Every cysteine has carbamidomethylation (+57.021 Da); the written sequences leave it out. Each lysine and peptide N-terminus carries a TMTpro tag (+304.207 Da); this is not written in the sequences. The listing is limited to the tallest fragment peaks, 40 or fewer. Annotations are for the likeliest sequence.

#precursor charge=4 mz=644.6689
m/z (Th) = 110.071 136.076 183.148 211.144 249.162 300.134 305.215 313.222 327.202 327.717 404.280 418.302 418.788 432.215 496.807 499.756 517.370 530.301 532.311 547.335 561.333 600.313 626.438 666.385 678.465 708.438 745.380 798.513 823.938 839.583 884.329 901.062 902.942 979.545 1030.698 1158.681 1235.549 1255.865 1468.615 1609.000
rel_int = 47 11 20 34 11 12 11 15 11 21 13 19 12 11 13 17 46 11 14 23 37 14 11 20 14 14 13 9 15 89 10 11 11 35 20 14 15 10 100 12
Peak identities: 110.071: imm(H); 305.215: tag ion; 327.202: internal GAVV; 327.717: b3 2+; 404.280: b1; 517.370: b2; 561.333: b8 2+; 626.438: a3; 678.465: y6 2+; 1030.698: y3
Leading candidate: VLHPLEGAVVIIFKK (confidence 0.90)
Mods: only the fixed ones; Theoretical neutral mass: 2574.6447 Da; Error: +0.7 ppm; Matched intensity: 27%; Cleavages seen: 6 of 14; Protein: CD166 antigen (ALCAM, Q13740); Protein's organism: Homo sapiens; Measured neutral mass: 2574.646 Da; Order not shown by the fragments: P4-A8, V10-I12, F13-K15

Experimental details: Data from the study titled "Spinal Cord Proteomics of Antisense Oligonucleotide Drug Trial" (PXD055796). The sample was taken from Homo sapiens. Sample conditions: run type: fraction series; material: spinal cord tissue; extract: high-pH reversed-phase peptide fraction; fraction: 62. Cleavage enzyme: trypsin. Acquisition details: instrument Orbitrap Astral, fragmentation HCD.